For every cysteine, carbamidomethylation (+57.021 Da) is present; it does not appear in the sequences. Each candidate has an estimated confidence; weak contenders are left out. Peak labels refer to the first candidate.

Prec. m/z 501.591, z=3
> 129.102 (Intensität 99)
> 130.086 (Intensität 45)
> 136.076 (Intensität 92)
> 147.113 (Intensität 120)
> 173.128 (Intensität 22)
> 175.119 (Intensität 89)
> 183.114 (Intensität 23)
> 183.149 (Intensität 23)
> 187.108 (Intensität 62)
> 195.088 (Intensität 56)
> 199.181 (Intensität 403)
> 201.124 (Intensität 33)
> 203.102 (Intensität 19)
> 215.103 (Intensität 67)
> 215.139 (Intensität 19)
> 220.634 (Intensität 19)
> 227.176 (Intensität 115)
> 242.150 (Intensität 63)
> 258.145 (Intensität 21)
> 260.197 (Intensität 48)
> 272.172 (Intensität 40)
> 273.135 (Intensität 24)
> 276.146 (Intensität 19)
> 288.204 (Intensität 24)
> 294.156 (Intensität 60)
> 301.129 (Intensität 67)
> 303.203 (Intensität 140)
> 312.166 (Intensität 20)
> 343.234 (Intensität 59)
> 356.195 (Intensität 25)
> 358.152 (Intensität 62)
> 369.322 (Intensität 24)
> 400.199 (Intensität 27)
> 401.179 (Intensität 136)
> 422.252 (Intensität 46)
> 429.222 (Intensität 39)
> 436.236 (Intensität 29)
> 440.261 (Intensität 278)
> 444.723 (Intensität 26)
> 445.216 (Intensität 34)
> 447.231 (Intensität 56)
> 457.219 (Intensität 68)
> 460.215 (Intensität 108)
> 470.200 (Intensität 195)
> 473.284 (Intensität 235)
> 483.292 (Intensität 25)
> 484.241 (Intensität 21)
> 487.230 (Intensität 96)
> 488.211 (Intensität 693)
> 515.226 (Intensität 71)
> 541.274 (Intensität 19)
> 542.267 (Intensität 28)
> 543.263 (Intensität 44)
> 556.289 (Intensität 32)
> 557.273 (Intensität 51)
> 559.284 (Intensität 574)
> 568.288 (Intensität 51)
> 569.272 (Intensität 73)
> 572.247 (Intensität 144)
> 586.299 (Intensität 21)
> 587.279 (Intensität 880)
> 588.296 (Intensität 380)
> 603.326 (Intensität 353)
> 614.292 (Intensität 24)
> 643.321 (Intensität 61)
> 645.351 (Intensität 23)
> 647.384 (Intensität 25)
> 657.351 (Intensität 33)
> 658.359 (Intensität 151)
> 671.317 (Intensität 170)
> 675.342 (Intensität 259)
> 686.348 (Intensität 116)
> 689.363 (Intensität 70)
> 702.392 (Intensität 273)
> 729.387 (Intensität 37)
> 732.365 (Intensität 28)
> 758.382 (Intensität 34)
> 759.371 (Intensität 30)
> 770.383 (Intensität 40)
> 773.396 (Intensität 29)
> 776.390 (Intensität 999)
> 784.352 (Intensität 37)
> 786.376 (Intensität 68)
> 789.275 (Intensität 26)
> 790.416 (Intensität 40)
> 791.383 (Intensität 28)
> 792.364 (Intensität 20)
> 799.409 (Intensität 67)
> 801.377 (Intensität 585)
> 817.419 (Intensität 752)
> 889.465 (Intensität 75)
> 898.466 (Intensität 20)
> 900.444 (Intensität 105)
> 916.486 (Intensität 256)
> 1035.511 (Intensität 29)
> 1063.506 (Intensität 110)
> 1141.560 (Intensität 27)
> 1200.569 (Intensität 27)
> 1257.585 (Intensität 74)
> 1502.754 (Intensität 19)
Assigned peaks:
- y1 +K, 147.113
- y3 +GV, 303.203
- y4 +H, 440.261
- y4++, 220.634
- y5 +Y, 603.326
- y6 +V, 702.392
- y7 +D, 817.419
- y8 +V, 916.486
- b3 +RDE, 401.179
- b4 +S, 488.211
- b5 +V, 587.279
- b6 +V, 686.348
- b7 +D, 801.377
- b8 +V, 900.444
- b9 +Y, 1063.506
- b10 +H, 1200.569
- b11 +G, 1257.585
- y1-H2O, 129.102
- y1-NH3, 130.086
- y4-H2O, 422.252
- y5-NH3, 586.299
- y7-H2O, 799.409
- b4-H2O, 470.200
- b5-H2O, 569.272
- b7-NH3, 784.352
- a4, 460.215
- a5, 559.284
- a9, 1035.511
- p, 1502.754
- SV internal, 187.108
- HG internal, 195.088
- VD internal, 215.103
- YH-CO internal, 273.135
- HGV internal, 294.156
- YH internal, 301.129
- YHG internal, 358.152
- VYH internal, 400.199
- VYHG internal, 457.219
- DVYH internal, 515.226
- imm Y, 136.076
Top candidate: RDESVVDVYHGVK
Estimated probability: 99%
Elemental formula: C65H103N19O22; Theoretical neutral mass: 1501.7525 Da; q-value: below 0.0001; Measured neutral mass: 1501.751 Da

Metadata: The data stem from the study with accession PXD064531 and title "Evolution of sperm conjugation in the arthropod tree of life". The sample: organism: Cuerna striata; material: spermatostyles (pooled from several males); extract: SDS-PAGE gel slice, in-gel tryptic digest; fraction: gel slice 2. Enzyme used for proteolysis: trypsin. Run on Orbitrap Fusion Lumos.